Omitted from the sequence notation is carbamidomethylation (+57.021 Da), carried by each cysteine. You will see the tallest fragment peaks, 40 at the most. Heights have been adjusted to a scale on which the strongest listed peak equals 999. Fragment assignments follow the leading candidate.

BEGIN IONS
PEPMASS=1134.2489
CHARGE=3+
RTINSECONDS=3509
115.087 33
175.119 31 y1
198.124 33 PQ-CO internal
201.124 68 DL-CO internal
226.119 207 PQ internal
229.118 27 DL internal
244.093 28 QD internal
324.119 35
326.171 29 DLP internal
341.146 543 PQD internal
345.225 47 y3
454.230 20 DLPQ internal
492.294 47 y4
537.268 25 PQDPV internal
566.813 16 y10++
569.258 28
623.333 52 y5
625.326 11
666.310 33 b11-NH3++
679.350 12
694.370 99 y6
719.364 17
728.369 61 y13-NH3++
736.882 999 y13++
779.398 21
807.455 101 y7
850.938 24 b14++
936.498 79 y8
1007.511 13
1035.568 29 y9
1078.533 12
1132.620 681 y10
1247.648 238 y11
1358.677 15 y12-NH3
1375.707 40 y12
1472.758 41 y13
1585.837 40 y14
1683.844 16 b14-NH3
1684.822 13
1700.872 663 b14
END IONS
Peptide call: FPRFMN[+0.9840]VNPFPVPRDLPQDPVELAMFGLR
P(correct): 75%
Competing matches: FPRFMNVN[+0.9840]PFPVPRDLPQDPVELAMFGLR [15%]; FPRFMNVNPFPVPRDLPQDPVELAMFGLR via the M+1 peak [10%]
From protein: Evolutionarily conserved signaling intermediate in Toll pathway, mitochondrial (ECSIT, Q9BQ95)
Neutral mass: 3399.725 Da

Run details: This sample is of Homo sapiens origin. Peptide fragmentation: HCD.